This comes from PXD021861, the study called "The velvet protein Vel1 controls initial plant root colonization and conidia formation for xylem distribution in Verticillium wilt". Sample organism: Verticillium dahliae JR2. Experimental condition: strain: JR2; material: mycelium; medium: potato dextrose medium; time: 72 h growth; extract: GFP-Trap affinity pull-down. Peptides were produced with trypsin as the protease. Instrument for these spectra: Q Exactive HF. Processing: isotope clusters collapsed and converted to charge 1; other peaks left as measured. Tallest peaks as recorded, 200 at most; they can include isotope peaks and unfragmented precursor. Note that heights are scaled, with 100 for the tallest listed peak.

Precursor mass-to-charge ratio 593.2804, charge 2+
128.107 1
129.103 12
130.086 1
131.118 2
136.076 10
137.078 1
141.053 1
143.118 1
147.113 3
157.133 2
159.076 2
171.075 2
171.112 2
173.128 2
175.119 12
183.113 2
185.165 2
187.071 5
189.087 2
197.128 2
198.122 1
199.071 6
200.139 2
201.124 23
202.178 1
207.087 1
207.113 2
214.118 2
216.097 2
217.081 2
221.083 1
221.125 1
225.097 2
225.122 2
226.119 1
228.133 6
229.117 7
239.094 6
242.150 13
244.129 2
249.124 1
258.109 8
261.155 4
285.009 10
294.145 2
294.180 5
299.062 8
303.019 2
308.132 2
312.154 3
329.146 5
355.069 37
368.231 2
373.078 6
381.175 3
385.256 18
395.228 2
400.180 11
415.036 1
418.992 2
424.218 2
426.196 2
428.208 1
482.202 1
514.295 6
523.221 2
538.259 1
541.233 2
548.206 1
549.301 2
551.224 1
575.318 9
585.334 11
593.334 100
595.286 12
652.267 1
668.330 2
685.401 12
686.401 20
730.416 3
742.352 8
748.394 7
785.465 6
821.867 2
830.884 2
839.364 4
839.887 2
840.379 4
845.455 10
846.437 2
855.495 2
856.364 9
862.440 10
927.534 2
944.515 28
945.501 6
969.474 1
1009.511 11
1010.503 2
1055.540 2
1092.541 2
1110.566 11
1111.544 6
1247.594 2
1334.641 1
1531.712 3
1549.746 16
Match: ESLNFGNYNK
Certainty: 0.90
Mods: none
Calculated mass: 1184.5462 Da
Precursor mass error: +0.0 ppm
Explained intensity: 12%
Backbone bonds with an ion: 7 of 9
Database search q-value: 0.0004
Source protein: Cerevisin (BJF96_g5295, L7W2D0)
Location: 169-178
Protein's organism: Verticillium dahliae
Measured neutral mass: 1184.546 Da
Peak identities:
  147.113 y1
  261.155 y2
  424.218 y3
  538.259 y4
  595.286 y5
  742.352 y6
  969.474 y8
  217.081 b2
  129.103 y1-H2O
  130.086 y1-NH3
  244.129 y2-NH3
  839.364 y7-NH3
  199.071 b2-H2O
  312.154 b3-H2O
  426.196 b4-H2O
  189.087 a2
  136.076 imm Y
  137.078 imm Y iso1